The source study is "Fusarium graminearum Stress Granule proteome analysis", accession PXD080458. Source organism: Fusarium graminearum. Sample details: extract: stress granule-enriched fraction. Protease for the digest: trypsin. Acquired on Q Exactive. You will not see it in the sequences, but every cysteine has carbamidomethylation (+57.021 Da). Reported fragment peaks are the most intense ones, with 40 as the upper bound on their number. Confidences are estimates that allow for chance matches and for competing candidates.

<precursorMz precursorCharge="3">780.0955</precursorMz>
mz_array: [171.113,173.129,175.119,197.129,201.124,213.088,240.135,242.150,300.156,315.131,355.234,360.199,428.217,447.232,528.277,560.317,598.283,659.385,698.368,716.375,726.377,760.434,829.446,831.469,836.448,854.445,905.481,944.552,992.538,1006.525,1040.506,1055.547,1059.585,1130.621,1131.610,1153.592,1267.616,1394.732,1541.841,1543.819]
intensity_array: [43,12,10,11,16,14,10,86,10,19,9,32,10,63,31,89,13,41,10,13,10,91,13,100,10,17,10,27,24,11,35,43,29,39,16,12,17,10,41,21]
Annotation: y1 +R (175.119); y4 +GAG (360.199); y5 +S (447.232); y6 +L (560.317); y7 +V (659.385); y8 +T (760.434); y9 +A (831.469); y10 +I (944.552); y11 +D (1059.585); y12 +A (1130.621); y16 (1541.841); y20^2 (992.538); b2 +GI (171.113); b3 +A (242.150); b4 +L (355.234); b14 (1394.732); int(SI-CO) (173.129); int(SI) (201.124); int(ALN[Deamidated]) (300.156); int(N[Deamidated]AQ) (315.131); int(LN[Deamidated]AQ) (428.217); int(PNSIAD) (598.283)
Suggested sequence: GIALN[Deamidated]AQKPNSIADIATVLSGAGR (70%); alternatively GIALNAQKPN[Deamidated]SIADIATVLSGAGR (20%)
Neutral mass: 2337.265 Da